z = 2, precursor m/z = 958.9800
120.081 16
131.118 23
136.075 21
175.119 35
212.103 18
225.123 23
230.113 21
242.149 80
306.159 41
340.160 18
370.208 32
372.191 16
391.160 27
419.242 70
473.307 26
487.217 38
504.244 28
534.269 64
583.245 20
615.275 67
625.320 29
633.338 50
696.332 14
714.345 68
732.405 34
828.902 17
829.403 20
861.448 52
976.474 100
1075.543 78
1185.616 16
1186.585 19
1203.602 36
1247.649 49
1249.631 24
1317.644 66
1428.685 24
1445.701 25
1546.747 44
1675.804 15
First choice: LQQTQNQVDEVVDIMR selected as M+1
Conf.: 90%
Mods: none
Theoretical neutral mass: 1914.9469 Da
Matched intensity: 70%
Cleavages seen: 14 of 15
Neutral mass: 1915.945 Da (M+1 peak)
Residues the ladder does not order: L1-Q2
What each peak is:
mz,ion
175.12,y1
212.10,internal QT-H2O
225.12,b2-NH3
230.11,internal QT
242.15,b2
306.16,y2
370.21,b3
419.24,y3
534.27,y4
633.34,y5
696.33,b6-NH3
714.35,y12-H2O++
732.41,y6
828.90,y14-H2O++
829.40,y14-NH3++
861.45,y7
976.47,y8
1075.54,y9
1186.59,y10-NH3
1203.60,y10
1317.64,y11
1428.69,y12-NH3
1445.70,y12
1546.75,y13

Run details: The sample originates from Homo sapiens. Experimental condition: run type: fraction series; strain: HEK293; material: cells; dose: 250 µg peptide; fraction: 02. The peptides come from proteins digested with trypsin. Ions fragmented via HCD.